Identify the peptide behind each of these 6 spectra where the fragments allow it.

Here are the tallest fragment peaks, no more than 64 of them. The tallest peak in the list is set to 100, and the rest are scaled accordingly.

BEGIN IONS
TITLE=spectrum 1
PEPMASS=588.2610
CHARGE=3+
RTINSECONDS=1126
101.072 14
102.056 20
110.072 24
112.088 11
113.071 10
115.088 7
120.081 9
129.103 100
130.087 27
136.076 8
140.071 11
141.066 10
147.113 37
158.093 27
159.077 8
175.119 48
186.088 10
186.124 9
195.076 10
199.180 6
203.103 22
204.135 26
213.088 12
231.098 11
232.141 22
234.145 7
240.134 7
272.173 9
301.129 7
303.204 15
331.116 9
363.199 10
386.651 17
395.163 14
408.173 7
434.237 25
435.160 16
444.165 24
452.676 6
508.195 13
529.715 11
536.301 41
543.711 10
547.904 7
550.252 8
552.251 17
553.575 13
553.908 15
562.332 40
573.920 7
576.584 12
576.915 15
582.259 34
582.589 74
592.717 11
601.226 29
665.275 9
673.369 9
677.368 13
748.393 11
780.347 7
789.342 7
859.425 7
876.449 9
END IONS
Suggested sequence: NAEQYKDQADKASTR, carrying a calcium ion in place of two protons (+37.947 Da) at an undetermined site
Assignment confidence: highly likely, 90%
Fragment matches: 101.072 = Q immonium | 112.088 = R-NH3 immonium | 136.076 = Y immonium | 141.066 = int AS-H2O | 158.093 = a(2)+ | 159.077 = int AS | 175.119 = y(1)+ | 186.088 = b(2)+ | 363.199 = y(3)+ | 386.651 = b(6)++ | 434.237 = y(4)+ | 435.160 = b(7)-H2O++ | 444.165 = b(7)++ | 508.195 = b(8)++ | 543.711 = b(9)++ | 562.332 = y(5)+ | 582.259 = p-H2O+++ | 582.589 = p-NH3+++ | 592.717 = b(10)-NH3++ | 601.226 = b(10)++ | 665.275 = b(11)++ | 748.393 = y(7)+ | 780.347 = y(13)-H2O++ | 789.342 = y(13)++ | 859.425 = y(8)-NH3+ | 876.449 = y(8)+

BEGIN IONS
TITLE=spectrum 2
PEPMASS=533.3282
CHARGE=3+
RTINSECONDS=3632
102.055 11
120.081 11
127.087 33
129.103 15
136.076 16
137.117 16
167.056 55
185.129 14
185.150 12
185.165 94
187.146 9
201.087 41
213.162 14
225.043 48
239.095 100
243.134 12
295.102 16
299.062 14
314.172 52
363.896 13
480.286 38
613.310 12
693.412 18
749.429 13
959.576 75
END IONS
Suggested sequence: VLEALLPLK(+8.01)GLEER(+10.01)
Assignment confidence: highly likely, 90%
Fragment matches: 102.055 = E immonium | 185.129 = y(1)+ | 185.165 = a(2)+ | 201.087 = int EA | 213.162 = b(2)+ | 243.134 = int LE | 314.172 = y(2)+ | 480.286 = y(8)++ | 613.310 = y(5)+ | 693.412 = y(12)++ | 749.429 = y(6)+ | 959.576 = y(8)+

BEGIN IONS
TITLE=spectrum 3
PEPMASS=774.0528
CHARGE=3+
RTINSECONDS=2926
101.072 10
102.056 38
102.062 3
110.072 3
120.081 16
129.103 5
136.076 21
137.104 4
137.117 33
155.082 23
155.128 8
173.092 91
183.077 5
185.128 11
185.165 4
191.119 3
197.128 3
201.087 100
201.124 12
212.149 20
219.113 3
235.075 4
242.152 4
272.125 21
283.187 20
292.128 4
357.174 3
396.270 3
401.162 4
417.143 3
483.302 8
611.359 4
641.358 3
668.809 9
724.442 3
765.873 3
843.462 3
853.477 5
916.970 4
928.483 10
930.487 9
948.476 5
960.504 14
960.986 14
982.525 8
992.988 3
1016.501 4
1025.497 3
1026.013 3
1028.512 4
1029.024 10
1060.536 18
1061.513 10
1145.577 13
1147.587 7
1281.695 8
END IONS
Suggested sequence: AEAESM(+15.99)YQIK(+8.01)YEELQSLAGK(+8.01)
Assignment confidence: almost certain, 99%
Fragment matches: 101.072 = Q immonium | 102.056 = E immonium | 136.076 = Y immonium | 137.117 = y(1)-H2O+ | 155.128 = y(1)+ | 173.092 = a(2)+ | 183.077 = b(2)-H2O+ | 185.128 = int LA | 201.087 = b(2)+ | 201.124 = int SL | 212.149 = y(2)+ | 235.075 = int SM(+15.99) | 242.152 = y(5)++ | 272.125 = b(3)+ | 283.187 = y(3)+ | 292.128 = int YQ | 396.270 = y(4)+ | 401.162 = b(4)+ | 483.302 = y(5)+ | 611.359 = y(6)+ | 641.358 = y(11)++ | 724.442 = y(7)+ | 843.462 = y(14)++ | 853.477 = y(8)+ | 916.970 = y(15)++ | 960.504 = y(16)++ | 982.525 = y(9)+ | 1016.501 = y(17)-NH3++ | 1060.536 = y(18)++ | 1145.577 = y(10)+ | 1281.695 = y(11)+

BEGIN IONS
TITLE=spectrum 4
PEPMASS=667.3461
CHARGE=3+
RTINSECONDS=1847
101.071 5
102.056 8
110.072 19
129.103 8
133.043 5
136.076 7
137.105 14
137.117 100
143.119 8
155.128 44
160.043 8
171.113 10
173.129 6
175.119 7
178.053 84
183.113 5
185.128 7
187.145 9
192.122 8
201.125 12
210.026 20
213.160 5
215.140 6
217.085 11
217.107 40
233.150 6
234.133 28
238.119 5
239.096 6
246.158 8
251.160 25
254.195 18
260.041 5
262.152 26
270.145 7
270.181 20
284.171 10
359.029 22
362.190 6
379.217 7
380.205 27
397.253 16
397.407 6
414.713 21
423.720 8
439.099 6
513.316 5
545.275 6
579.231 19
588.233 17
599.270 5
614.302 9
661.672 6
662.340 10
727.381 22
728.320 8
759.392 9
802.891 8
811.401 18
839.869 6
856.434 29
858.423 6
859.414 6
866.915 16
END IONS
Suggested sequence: NK(+8.01)QGLETDNK(+8.01)ELAC(+57.02)EVK(+8.01)
Assignment confidence: almost certain, 99%
Fragment matches: 101.071 = Q immonium | 102.056 = E immonium | 133.043 = C(cam) immonium | 137.117 = y(1)-H2O+ | 155.128 = y(1)+ | 192.122 = y(3)++ | 233.150 = b(2)-H2O+ | 234.133 = b(2)-NH3+ | 251.160 = b(2)+ | 254.195 = y(2)+ | 362.190 = b(3)-NH3+ | 379.217 = b(3)+ | 545.275 = y(9)-NH3++ | 614.302 = y(5)+ | 661.672 = p-NH3+++ | 727.381 = y(6)+ | 802.891 = y(14)-NH3++ | 811.401 = y(14)++ | 856.434 = y(7)+ | 866.915 = y(15)-NH3++

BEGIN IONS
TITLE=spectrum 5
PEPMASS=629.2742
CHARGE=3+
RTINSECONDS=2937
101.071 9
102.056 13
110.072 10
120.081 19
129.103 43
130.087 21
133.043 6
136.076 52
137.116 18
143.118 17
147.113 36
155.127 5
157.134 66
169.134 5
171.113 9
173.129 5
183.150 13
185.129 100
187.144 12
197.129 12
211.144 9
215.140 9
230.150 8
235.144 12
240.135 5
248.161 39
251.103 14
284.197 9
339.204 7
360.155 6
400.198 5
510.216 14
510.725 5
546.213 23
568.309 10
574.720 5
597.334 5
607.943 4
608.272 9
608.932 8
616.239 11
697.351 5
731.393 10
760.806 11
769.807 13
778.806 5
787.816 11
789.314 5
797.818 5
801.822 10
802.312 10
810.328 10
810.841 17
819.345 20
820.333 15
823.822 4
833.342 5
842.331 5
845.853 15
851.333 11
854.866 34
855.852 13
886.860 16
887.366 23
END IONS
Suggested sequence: IAVYSC(+57.02)PFDGM(+15.99)ITETK plus a calcium ion in place of two protons (+37.947 Da), site not determined
Assignment confidence: about even, 40%
Fragment matches: 102.056 = E immonium | 120.081 = F immonium | 129.103 = y(1)-H2O+ | 130.087 = y(1)-NH3+ | 133.043 = C(cam) immonium | 136.076 = Y immonium | 143.118 = int AV-CO | 147.113 = y(1)+ | 157.134 = a(2)+ | 171.113 = int AV | 185.129 = b(2)+ | 187.144 = int IT-CO | 197.129 = int IT-H2O | 215.140 = int IT | 230.150 = y(2)-H2O+ | 248.161 = y(2)+ | 251.103 = int YS | 284.197 = b(3)+ | 607.943 = p-CH4SO+++ | 608.272 = p-CH4SO+++ iso1 | 731.393 = y(7)-CH4SO+ | 769.807 = y(13)-CH4SO++ | 801.822 = y(13)++ | 819.345 = y(14)-CH4SO++ | 842.331 = y(14)-H2O++ | 851.333 = y(14)++ | 854.866 = y(15)-CH4SO++ | 886.860 = y(15)++ | 887.366 = y(15)++ iso1

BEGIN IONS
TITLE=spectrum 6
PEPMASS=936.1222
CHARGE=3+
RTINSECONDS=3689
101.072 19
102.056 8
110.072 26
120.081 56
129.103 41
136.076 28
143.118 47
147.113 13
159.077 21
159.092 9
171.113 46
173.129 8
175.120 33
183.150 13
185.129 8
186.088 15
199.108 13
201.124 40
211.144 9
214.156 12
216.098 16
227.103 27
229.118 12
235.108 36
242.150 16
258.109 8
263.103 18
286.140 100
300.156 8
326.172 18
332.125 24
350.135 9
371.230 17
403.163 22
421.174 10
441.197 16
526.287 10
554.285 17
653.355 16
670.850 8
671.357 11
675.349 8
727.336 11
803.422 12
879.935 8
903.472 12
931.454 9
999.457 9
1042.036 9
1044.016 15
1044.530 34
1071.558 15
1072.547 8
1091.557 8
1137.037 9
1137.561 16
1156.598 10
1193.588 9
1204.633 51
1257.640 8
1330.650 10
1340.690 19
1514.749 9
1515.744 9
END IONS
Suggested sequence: DFSALE(+57.02)SQLQDTQELLQEENRQK
Assignment confidence: less likely, 35%
Fragment matches: 101.072 = Q immonium | 102.056 = E immonium | 120.081 = F immonium | 129.103 = y(1)-H2O+ | 147.113 = y(1)+ | 235.108 = a(2)+ | 263.103 = b(2)+ | 332.125 = b(3)-H2O+ | 350.135 = b(3)+ | 403.163 = b(4)-H2O+ | 421.174 = b(4)+ | 879.935 = y(14)++ | 931.454 = y(7)+ | 1044.016 = y(17)++ | 1044.530 = y(8)+ | 1137.037 = y(18)++ | 1193.588 = y(19)++ | 1330.650 = b(22)++

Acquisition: The study looks for host proteins near annexin A3 (ANXA3) in hepatitis C virus-infected hepatoma cells, using BioID2 proximity labeling with SILAC quantification. ANXA3-BioID2 or BioID2-only cells, HCV-infected or uninfected, were biotin-labeled. The sample: organism: Homo sapiens; hepatitis C virus; strain: Huh7.5; material: cell lysate streptavidin pull-down; extract: biotinylated proteins, streptavidin enrichment, in-gel trypsin digest. Digestion enzyme: trypsin. The mass spectrometer used was Q Exactive, with HCD as the fragmentation method.